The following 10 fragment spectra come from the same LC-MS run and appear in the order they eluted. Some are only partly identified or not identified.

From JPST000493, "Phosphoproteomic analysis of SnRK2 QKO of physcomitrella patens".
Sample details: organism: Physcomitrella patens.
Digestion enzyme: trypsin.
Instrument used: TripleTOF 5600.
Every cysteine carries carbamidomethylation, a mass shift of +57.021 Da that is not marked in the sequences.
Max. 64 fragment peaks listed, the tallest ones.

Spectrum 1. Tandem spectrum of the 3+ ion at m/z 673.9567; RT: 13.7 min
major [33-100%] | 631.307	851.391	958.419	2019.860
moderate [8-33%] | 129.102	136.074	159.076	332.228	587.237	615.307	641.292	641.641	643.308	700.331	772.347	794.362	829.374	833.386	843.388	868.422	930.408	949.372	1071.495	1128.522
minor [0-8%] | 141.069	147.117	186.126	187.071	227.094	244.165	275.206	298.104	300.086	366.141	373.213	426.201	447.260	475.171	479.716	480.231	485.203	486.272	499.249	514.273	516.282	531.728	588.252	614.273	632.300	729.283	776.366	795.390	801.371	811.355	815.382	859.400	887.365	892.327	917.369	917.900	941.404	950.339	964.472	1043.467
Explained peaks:
precursor	2019.860
y8-H3PO4	851.391
b8	958.419
y6-H3PO4	631.307
b7	829.374
b10	1128.522
y8	949.372
y7-H3PO4	794.362
a2	159.076
b9	1071.495
b5	587.237
precursor-H3PO4+++	641.292
imm. Y	136.074
y3	332.228
y1-H2O	129.102
y15-H3PO4++	868.422
b6	700.331
int(GK)	186.126
y9++	531.728
a7	801.371
b7-H2O	811.355
y6	729.283
b2	187.071
y4	447.260
b8++	479.716
y5-H3PO4	516.282
y9-H3PO4	964.472
y8-H3PO4++	426.201
y2	275.206
b3-H2O	298.104
Proposed peptide: DAEDRLEELGYDS[Phospho]DGKK - 99%
Backbone bonds with an ion: 11 of 16; Neutral mass: 2018.848 Da

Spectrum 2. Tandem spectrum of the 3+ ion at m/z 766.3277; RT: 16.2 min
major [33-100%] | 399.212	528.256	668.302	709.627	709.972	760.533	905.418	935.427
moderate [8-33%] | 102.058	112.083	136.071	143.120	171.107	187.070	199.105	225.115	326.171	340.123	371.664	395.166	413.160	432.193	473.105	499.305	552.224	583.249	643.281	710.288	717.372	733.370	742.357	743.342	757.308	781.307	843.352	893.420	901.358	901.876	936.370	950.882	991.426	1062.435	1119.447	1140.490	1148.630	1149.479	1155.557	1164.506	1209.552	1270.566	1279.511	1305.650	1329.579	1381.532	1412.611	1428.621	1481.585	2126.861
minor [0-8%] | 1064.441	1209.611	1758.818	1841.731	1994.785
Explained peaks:
y18+++	709.627
y3	399.212
y4	528.256
y7	905.418
y5	643.281
y6	742.357
int(PEV)	326.171
y15++	901.358
a2	143.120
y16++	950.882
b11	1149.479
y18	2126.861
Proposed peptide: GIPEVGEATS[Phospho]QNEYVDEHSR - 65%; else GIPEVGEAT[Phospho]SQNEYVDEHSR - 25%
Neutral mass: 2295.961 Da

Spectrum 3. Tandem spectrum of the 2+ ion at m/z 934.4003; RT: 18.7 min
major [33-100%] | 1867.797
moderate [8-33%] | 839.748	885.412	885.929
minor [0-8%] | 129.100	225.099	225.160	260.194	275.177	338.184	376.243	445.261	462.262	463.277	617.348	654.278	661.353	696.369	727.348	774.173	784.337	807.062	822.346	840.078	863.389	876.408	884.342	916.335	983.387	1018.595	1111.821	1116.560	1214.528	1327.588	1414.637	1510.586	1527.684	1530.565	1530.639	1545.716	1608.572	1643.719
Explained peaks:
precursor	1867.797
y7	885.412
b2	225.099
b3	338.184
b6	654.278
y14-H3PO4	1545.716
y13	1530.639
b8	884.342
y5	617.348
y14++	822.346
b9	983.387
y10	1214.528
y10-H3PO4	1116.560
y14	1643.719
y2	260.194
y6	784.337
Proposed peptide: SHLSNDDDVTS[Phospho]LDELK - 80%; else SHLSNDDDVT[Phospho]SLDELK - 20%
Neutral mass: 1866.786 Da

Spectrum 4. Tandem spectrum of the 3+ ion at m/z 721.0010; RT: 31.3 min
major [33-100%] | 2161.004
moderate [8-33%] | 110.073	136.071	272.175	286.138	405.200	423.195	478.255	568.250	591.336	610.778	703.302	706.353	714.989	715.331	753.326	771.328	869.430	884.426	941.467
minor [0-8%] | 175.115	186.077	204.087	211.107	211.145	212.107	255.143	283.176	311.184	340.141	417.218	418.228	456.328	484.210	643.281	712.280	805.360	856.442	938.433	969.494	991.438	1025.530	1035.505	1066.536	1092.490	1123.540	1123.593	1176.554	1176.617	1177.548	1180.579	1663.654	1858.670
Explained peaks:
b9	884.426
y6-H3PO4	706.353
y7-H3PO4	869.430
y2	272.175
y4-H3PO4	478.255
y5-H3PO4	591.336
b4	423.195
precursor-NH3+++	715.331
b5-H2O	568.250
y10++	610.778
b8	771.328
imm. H	110.073
b3	286.138
precursor-H2O+++	714.989
b8-H2O	753.326
y7++	484.210
b6	643.281
y9-H3PO4	1025.530
b4++	212.107
y2-NH3	255.143
y17++	938.433
Proposed peptide: EGVHYGAGIGPGVYDIHS[Phospho]PR - 99%
Backbone bonds with an ion: 8 of 19; Neutral mass: 2159.981 Da

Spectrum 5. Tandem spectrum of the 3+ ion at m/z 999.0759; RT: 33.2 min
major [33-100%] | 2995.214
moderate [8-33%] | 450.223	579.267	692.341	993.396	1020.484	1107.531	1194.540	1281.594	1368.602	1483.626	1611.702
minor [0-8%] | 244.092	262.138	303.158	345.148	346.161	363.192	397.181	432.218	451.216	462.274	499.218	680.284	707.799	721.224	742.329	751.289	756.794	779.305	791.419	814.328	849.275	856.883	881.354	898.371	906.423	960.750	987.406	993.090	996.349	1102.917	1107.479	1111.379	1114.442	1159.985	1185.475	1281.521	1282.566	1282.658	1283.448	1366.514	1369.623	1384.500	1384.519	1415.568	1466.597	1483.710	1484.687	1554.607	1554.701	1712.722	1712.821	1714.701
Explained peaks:
precursor	2995.214
y11	1194.540
y13	1368.602
y4	450.223
y5	579.267
y6	692.341
y10	1107.531
precursor-NH3+++	993.396
y9	1020.484
y16	1611.702
y14	1483.626
y12	1281.594
b14-H3PO4++	707.799
b9	1111.379
y7	791.419
b12-H2O	1366.514
b8	996.349
b7	849.275
b14++	756.794
y17++	856.883
b8-H3PO4	898.371
y17	1712.722
y15	1554.701
y14++	742.329
b12	1384.519
b11	1283.448
b11-H3PO4	1185.475
b21++	1102.917
int(DGA)	244.092
b5	721.224
b23-H3PO4++	1159.985
y3-NH3	346.161
y14-NH3	1466.597
y2	262.138
b6-H3PO4	680.284
b10-H3PO4	1114.442
y3	363.192
Proposed peptide: S[Phospho]M[Oxidation]KYDGAFDTATGADSSSSNDVLESTDK - 98%
Backbone bonds with an ion: 19 of 27; Neutral mass: 2994.206 Da

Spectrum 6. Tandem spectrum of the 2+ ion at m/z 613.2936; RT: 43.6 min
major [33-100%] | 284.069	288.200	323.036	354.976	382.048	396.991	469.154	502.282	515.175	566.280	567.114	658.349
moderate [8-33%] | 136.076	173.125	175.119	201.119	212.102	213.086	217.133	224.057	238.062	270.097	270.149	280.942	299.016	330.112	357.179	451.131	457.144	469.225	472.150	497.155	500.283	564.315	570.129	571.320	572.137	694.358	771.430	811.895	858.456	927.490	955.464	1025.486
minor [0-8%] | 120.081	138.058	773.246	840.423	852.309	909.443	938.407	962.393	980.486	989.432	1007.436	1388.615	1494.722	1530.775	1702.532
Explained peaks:
y6	658.349
y2	288.200
y4	500.283
y5	571.320
y9-H3PO4	927.490
b4-H3PO4	357.179
precursor-H3PO4++	564.315
y9	1025.486
y7	771.430
y8	858.456
y1	175.119
b3-H3PO4	270.149
b9-H3PO4	840.423
y9-H2O	1007.436
Proposed peptide: SLS[Phospho]SLSAPDLR - 90%; else S[Phospho]LSSLSAPDLR - 5%
Backbone bonds with an ion: 8 of 10; Neutral mass: 1224.573 Da

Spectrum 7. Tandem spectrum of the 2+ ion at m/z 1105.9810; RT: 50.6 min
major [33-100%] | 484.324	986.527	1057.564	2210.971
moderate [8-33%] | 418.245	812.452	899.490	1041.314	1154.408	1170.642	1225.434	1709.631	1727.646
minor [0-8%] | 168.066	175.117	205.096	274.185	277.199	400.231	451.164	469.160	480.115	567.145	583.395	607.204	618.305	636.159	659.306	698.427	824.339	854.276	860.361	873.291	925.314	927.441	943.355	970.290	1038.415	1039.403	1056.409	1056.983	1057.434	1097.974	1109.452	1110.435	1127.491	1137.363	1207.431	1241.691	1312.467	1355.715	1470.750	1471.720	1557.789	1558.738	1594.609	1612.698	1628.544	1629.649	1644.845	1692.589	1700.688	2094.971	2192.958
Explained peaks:
y4	484.324
y9	986.527
y10	1057.564
b17	1727.646
y11	1170.642
b12	1225.434
b10	1041.314
b11	1154.408
y8	899.490
y7	812.452
b17-H2O	1709.631
y15	1557.789
y12	1241.691
y5	583.395
y14	1470.750
y1	175.117
y6	698.427
b5	567.145
b11-NH3	1137.363
b13	1312.467
precursor-H3PO4++	1056.983
y2	274.185
b9	970.290
b11-H3PO4	1056.409
b10-H3PO4	943.355
b17-H3PO4	1629.649
y13	1355.715
b12-H2O	1207.431
b4	480.115
b6-H2O	636.159
b5-H3PO4	469.160
b16	1628.544
y16	1644.845
Proposed peptide: [Gln->pyro-Glu]-QSS[Phospho]NSSSDNALASSNDVPIVR - 45%; else [Gln->pyro-Glu]-QS[Phospho]SNSSSDNALASSNDVPIVR - 40%; else [Gln->pyro-Glu]-QSSNS[Phospho]SSDNALASSNDVPIVR - 10%
Neutral mass: 2209.947 Da

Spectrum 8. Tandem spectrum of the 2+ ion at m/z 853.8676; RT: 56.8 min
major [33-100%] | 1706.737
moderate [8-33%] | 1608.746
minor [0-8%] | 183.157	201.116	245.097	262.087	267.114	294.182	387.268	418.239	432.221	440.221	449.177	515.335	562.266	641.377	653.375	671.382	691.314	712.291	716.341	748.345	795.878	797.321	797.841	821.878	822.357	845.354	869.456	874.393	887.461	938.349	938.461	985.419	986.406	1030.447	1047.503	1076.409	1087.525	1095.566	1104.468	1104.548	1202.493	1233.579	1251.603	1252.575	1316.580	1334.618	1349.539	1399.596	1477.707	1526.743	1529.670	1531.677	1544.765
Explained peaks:
y6-H3PO4	671.382
y11-H3PO4	1251.603
y9-H3PO4	1047.503
y10	1202.493
y8-H3PO4	887.461
y11	1349.539
y3	387.268
y4	515.335
y13-H3PO4++	748.345
y13++	797.321
precursor-NH3++	845.354
y8	985.419
b5	562.266
Proposed peptide: LPM[Oxidation]FGCTDS[Phospho]SQVLR - 55%; else LPM[Oxidation]FGCTDSS[Phospho]QVLR - 40%
Neutral mass: 1705.721 Da

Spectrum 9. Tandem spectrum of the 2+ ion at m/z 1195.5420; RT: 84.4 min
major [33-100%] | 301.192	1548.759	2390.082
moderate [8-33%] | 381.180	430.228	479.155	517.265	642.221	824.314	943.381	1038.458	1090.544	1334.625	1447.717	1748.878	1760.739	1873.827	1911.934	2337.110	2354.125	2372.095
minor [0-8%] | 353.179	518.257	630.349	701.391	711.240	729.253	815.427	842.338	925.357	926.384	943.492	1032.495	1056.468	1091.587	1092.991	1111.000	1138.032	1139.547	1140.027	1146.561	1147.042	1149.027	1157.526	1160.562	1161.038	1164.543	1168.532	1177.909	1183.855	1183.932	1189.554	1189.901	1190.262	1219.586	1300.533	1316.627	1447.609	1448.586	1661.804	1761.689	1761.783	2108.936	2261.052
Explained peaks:
precursor	2390.082
y3	301.192
y14	1548.759
y12	1334.625
b7-H2O	824.314
y5	517.265
b9-H2O	1038.458
b5	642.221
y13	1447.717
y16	1748.878
b16	1873.827
b4-H2O	381.180
y10	1090.544
b8	943.381
b15	1760.739
y4	430.228
y6	630.349
y11	1219.586
y8	815.427
y7	701.391
b7	842.338
y9	943.492
y20++	1140.027
b6	729.253
b9	1056.468
b8-H2O	925.357
b6-H2O	711.240
y20-H2O	2261.052
precursor-H3PO4++	1146.561
b11	1300.533
b12	1447.609
y12-H2O	1316.627
Proposed peptide: [Gln->pyro-Glu]-QSSIY[Phospho]SLTLDEFQNALSEPGK - 65%; else [Gln->pyro-Glu]-QSS[Phospho]IYSLTLDEFQNALSEPGK - 20%; else [Gln->pyro-Glu]-QS[Phospho]SIYSLTLDEFQNALSEPGK - 10%
Neutral mass: 2389.069 Da

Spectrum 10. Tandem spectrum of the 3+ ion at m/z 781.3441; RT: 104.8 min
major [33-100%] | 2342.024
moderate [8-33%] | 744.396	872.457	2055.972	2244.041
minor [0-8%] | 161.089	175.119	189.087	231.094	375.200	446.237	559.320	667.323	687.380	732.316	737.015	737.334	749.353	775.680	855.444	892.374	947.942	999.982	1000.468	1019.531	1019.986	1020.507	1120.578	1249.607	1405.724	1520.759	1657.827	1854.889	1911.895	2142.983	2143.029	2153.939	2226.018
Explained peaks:
precursor	2342.024
y7	744.396
y19-H3PO4	2055.972
y8	872.457
y4	446.237
y5	559.320
y9	1019.531
y17-H3PO4	1911.895
y14	1657.827
y6	687.380
y12	1405.724
y13	1520.759
y8-NH3	855.444
y1	175.119
y3	375.200
a2	161.089
y16-H3PO4	1854.889
y10	1120.578
b2	189.087
y20-H3PO4	2142.983
y19	2153.939
precursor-NH3+++	775.680
y11	1249.607
y18-H3PO4++	999.982
Proposed peptide: TSGSGS[Phospho]QHDRETFQGQIAAER - 60%; else TSGS[Phospho]GSQHDRETFQGQIAAER - 40%
Neutral mass: 2341.010 Da